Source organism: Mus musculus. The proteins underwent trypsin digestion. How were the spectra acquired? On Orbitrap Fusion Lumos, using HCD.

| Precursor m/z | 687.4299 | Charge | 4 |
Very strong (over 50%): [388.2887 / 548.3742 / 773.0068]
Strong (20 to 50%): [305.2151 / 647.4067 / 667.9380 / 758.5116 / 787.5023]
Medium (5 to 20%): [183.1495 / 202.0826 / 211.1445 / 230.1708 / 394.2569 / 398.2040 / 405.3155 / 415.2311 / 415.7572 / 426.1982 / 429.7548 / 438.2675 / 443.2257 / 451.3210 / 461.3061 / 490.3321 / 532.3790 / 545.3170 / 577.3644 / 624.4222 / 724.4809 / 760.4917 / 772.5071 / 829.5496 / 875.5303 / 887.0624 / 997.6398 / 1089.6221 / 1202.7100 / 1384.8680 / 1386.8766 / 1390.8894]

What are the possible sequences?
AGSNLK[+304.2071]VDIPISGK[+304.2071]PLPK[+304.2071]
Posterior probability: 99%

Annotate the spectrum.
m/z 773.01: y9 2+
m/z 548.37: y2
m/z 758.51: y4
m/z 787.50: internal PISGK[+304.2071]
m/z 667.94: y7 2+
m/z 305.22: cleaved tag
m/z 647.41: internal K[+304.2071]VD
m/z 183.15: internal IP-CO
m/z 1089.62: b8
m/z 577.36: internal SGK[+304.2071]
m/z 451.32: y1
m/z 624.42: y6 2+
m/z 760.49: internal LK[+304.2071]VD
m/z 211.14: internal IP
m/z 829.55: y10 2+
m/z 429.75: b6-NH3 2+
m/z 875.53: b6
m/z 438.27: b6 2+
m/z 443.23: b5
m/z 1202.71: b9
m/z 887.06: y11 2+
m/z 545.32: b8 2+
m/z 724.48: y8 2+
m/z 415.23: a5
m/z 490.33: internal GK[+304.2071]
m/z 202.08: internal SN
m/z 426.20: b5-NH3
m/z 532.38: internal K[+304.2071]V

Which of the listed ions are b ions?
b5, b6, b8 and b9.

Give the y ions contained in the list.
y1, y2, y4, y6, y7, y8, y9, y10 and y11.

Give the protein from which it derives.
Titin (Ttn, A2ASS6), residues 28279 to 28296.

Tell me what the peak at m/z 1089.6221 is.
The ion b8 gives the peak at m/z 1089.6221; it corresponds to the first 8 residues (AGSNLKVD), charge 1+.